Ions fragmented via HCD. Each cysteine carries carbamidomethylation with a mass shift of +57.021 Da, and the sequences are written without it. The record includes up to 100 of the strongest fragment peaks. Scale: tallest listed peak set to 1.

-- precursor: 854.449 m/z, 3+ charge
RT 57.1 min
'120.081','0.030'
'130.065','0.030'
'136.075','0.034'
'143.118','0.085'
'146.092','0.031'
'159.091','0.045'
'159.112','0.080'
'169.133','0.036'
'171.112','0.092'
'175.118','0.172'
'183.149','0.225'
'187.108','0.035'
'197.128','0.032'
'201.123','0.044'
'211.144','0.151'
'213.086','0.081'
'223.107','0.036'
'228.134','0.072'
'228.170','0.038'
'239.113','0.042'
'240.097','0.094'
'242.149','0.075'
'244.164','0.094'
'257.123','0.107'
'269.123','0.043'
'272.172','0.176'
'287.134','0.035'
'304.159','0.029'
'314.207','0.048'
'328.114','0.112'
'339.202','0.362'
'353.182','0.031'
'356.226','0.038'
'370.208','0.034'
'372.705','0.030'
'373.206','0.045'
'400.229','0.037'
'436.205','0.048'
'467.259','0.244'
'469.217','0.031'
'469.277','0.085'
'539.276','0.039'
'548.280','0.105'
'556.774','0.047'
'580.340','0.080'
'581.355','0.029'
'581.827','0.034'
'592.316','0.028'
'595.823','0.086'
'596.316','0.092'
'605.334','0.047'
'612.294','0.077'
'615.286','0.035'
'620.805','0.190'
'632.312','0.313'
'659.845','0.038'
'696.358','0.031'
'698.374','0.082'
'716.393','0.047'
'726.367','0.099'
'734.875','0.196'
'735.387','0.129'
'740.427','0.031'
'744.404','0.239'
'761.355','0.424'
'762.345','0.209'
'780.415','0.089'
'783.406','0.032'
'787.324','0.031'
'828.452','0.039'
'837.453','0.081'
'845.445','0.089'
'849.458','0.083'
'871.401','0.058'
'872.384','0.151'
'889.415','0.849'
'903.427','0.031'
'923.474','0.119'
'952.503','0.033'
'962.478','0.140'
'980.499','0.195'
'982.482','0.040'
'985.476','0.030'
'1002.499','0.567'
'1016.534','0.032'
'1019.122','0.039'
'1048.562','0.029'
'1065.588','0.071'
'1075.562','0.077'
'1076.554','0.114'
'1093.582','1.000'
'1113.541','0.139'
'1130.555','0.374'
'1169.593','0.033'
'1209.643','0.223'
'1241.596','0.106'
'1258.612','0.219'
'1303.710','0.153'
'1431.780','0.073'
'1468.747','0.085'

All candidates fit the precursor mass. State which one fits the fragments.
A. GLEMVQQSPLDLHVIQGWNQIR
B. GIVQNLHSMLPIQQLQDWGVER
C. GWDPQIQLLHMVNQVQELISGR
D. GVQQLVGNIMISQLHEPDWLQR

B
Matched b and y ion counts: 6 for A, 18 for B, 1 for C and 2 for D.

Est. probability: 0.99
Fragment assignments: 175.118 is y1, 304.159 is y2, 761.355 is y6, 889.415 is y7, 1002.499 is y8, 1130.555 is y9, 1258.612 is y10, 1468.747 is y12, 734.875 is y12++, 171.112 is b2, 849.458 is b8, 980.499 is b9, 1093.582 is b10, 595.823 is b11++, 1303.710 is b12, 1431.780 is b13, 716.393 is b13++, 780.415 is b14++, 287.134 is y2-NH3, 871.401 is y7-H2O, 872.384 is y7-NH3, 436.205 is y7-H2O++, 985.476 is y8-NH3, 1113.541 is y9-NH3, 556.774 is y9-H2O++, 1241.596 is y10-NH3, 620.805 is y10-H2O++, 726.367 is y12-NH3++, 1016.534 is y17-H2O++, 744.404 is b7-H2O, 372.705 is b7-H2O++, 373.206 is b7-NH3++, 962.478 is b9-H2O, 1075.562 is b10-H2O, 1076.554 is b10-NH3, 828.452 is b15-NH3++, 143.118 is a2, 952.503 is a9, 1065.588 is a10, 183.149 is internal LP-CO, 211.144 is internal LP, 228.134 is internal VQ, 242.149 is internal IQ, 257.123 is internal QQ, 339.202 is internal PIQ, 370.208 is internal IQQ, 467.259 is internal PIQQ, 580.340 is internal PIQQL, 159.091 is W immonium